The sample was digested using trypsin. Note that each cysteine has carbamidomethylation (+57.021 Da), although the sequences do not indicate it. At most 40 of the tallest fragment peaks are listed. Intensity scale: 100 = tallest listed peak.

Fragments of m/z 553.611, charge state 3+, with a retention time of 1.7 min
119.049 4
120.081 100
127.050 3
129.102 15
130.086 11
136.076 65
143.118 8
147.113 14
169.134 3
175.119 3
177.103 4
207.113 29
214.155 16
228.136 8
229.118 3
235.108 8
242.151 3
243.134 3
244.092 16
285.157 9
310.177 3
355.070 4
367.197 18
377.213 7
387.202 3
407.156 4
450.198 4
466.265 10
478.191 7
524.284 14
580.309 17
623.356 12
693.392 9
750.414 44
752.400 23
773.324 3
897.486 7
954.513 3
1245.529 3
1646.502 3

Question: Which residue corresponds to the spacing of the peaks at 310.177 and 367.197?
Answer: Subtraction gives 57.020, which matches the residue mass of glycine (G) (57.021).

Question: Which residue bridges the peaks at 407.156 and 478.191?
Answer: The distance between the peaks is 71.035, which fits the residue mass of alanine (A), 71.037.

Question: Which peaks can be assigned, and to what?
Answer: 147.113 (y1) | 310.177 (y2) | 367.197 (y3) | 466.265 (y4) | 580.309 (y5) | 693.392 (y6) | 750.414 (y7) | 897.486 (y8) | 954.513 (y9) | 235.108 (b2) | 407.156 (b4) | 478.191 (b5) | 129.102 (y1-18) | 130.086 (y1-17) | 207.113 (a2) | 450.198 (a5) | 228.136 (int LN) | 242.151 (int GAL) | 244.092 (int AN(+0.98)G) | 285.157 (int LNG) | 120.081 (imm(F)) | 136.076 (imm(Y))

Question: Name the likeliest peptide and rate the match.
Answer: {"YAN(+0.98)GALNGFGLNVGYK": "very likely"}